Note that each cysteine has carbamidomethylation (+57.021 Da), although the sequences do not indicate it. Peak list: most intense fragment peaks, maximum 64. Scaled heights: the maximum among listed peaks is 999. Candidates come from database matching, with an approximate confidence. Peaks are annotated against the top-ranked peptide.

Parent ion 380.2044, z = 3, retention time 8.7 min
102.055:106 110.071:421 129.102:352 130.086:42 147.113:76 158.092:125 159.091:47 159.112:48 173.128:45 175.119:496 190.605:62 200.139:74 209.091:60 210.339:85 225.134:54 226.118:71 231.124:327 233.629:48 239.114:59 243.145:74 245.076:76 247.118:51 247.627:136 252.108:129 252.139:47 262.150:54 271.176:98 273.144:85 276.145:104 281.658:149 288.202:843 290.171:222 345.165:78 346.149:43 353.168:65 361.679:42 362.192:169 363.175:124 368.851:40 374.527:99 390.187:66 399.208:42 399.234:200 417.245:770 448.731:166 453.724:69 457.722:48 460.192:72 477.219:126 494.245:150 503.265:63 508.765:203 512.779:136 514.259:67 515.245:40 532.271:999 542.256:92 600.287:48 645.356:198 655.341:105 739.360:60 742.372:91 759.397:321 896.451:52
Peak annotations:
- 175.12: y1 +R
- 288.20: y2 +I
- 417.25: y3 +E
- 532.27: y4 +D
- 645.36: y5 +L
- 759.40: y6 +N
- 896.45: y7 +H
- 448.73: y7++
- 512.78: y8++ +K
- 243.15: b2 +NK
- 190.61: b3++ +H
- 494.25: b4 +N
- 247.63: b4++
- 361.68: b6++ +LD
- 158.09: y1-NH3
- 271.18: y2-NH3
- 399.23: y3-H2O
- 514.26: y4-H2O
- 515.25: y4-NH3
- 742.37: y6-NH3
- 225.13: b2-H2O
- 226.12: b2-NH3
- 362.19: b3-H2O
- 363.18: b3-NH3
- 477.22: b4-NH3
- 239.11: b4-NH3++
- 353.17: b6-NH3++
- 374.53: precursor-NH3+++
- 245.08: internal-DE
- 252.11: internal-HN
- 102.06: Imm-E
- 110.07: Imm-H
Call: NKHNLDEIR [0.99]
Theoretical neutral mass: 1137.5891 Da | Mass error: +2.0 ppm | Intensity explained: 69% | Cleavages seen: 8 of 8 | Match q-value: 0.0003

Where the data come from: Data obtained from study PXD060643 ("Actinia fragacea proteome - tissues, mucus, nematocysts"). Material from Actinia fragacea was analysed. Conditions of this sample: extract: SDT buffer protein extract, trypsin digest. Protease: trypsin. The peptides were measured on Q Exactive HF.